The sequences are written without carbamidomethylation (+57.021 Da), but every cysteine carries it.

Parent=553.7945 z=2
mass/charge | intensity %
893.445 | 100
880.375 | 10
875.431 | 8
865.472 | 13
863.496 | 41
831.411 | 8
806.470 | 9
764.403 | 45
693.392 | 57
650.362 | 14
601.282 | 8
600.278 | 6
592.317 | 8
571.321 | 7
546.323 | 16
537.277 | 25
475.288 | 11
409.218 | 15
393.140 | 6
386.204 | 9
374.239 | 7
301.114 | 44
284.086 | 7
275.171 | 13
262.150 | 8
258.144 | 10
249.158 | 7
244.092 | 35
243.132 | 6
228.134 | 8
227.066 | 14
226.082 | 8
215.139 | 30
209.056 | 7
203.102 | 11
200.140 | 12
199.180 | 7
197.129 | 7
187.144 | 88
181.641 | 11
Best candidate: DQGIFATVQK
Chance of being right: 0.99
Other contenders: none found
Monoisotopic mass: 1105.5768 Da | Precursor error: -2.1 ppm | Backbone bonds with an ion: 7 of 9 | Source protein: Peroxisomal membrane protein PEX30 (PEX30, Q06169) | Location: 255-264 | Neutral mass: 1105.574 Da
Fragment assignments: b(2)-H2O at 226.082 | b(2)-NH3 at 227.066 | b(2) at 244.092 | y(2)-NH3 at 258.144 | y(2) at 275.171 | b(3)-NH3 at 284.086 | b(3) at 301.114 | y(3) at 374.239 | y(4) at 475.288 | y(5) at 546.323 | y(6) at 693.392 | y(7) at 806.470 | y(8) at 863.496
Probably mixed in: TLENLQFSR/2 at m/z 554.29, with b(2) at 215.139 | y(2) at 262.150 | y(3) at 409.218 | y(4) at 537.277 | y(5) at 650.362 | y(6) at 764.403 | y(7) at 893.445

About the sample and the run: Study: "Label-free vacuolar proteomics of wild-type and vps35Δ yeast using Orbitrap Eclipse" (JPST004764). The sample is from Saccharomyces cerevisiae. Sample conditions: strain: BY4741; material: isolated vacuoles; genotype: vps35 deletion; time: stationary phase. Proteins were digested with trypsin. How were the spectra acquired? On Orbitrap Eclipse, using HCD.